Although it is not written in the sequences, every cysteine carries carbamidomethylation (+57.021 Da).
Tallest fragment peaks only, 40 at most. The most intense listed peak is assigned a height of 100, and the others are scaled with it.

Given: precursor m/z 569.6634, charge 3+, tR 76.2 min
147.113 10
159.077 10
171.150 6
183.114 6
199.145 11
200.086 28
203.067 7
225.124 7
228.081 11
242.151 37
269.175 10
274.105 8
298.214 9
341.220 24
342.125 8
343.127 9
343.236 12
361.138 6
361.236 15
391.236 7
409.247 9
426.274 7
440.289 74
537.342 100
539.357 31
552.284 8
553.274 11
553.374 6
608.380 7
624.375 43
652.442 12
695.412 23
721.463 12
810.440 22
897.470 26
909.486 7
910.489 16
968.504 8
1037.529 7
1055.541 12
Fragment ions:
147.113: y1
159.077: internal SA
171.150: internal VV-28
199.145: internal VV
203.067: internal SD
225.124: b2-17
242.151: b2
269.175: y5(2+)
274.105: internal ASD
298.214: internal VVV
341.220: b3
343.236: y3
361.138: internal SASD
391.236: internal PPPV
426.274: internal QVVV
440.289: b4
537.342: y5
539.357: b5
624.375: y6
652.442: b6
695.412: y7
721.463: b7-18
810.440: y8
897.470: y9
968.504: y10
1037.529: y11-18
1055.541: y11
Proposed peptide: IQVVVLSASDASPPPVK
Match probability: 99%
Runners-up: none
PTMs: none | Intensity explained: 79% | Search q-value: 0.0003 | Species: Homo sapiens | Observed mass: 1705.968 Da | Residues whose order the peaks leave open: I1-Q2, P15-V16

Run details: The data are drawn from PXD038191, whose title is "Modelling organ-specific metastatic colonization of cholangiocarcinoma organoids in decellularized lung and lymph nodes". Sample from Homo sapiens. Recorded for this sample: material: decellularized lung tissue. Digestion: trypsin. MS2 spectra: HCD, acquired on Orbitrap Fusion Lumos.